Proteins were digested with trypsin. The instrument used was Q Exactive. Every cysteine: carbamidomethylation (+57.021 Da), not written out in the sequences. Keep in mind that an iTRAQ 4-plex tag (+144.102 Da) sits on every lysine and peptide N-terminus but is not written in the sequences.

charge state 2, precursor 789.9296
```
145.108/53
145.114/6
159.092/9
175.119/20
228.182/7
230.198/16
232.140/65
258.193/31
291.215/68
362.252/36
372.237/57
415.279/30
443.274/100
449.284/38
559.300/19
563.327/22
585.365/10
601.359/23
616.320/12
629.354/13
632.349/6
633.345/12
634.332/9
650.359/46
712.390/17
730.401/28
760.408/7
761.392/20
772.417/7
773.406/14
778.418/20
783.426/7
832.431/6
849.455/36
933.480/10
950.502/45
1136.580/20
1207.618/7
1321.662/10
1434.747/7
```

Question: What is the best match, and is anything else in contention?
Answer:
#1 INAWTAQSNSAK | 99%

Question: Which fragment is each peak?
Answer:
443.274,b3
291.215,y1
372.237,b2
145.108,whole tag
650.359,y5
950.502,y8
449.284,y3
362.252,y2
849.455,y7
258.193,b1
415.279,a3
730.401,b5
601.359,a4
563.327,y4
761.392,y6-NH3
778.418,y6
1136.580,y9
712.390,b5-H2O
230.198,a1
629.354,b4
1321.662,y11
933.480,y8-NH3
159.092,Imm-W
1207.618,y10
783.426,b6-H2O
760.408,y6-H2O
832.431,y7-NH3
632.349,y5-H2O

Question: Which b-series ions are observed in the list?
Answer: b1, b2, b3, b4 and b5.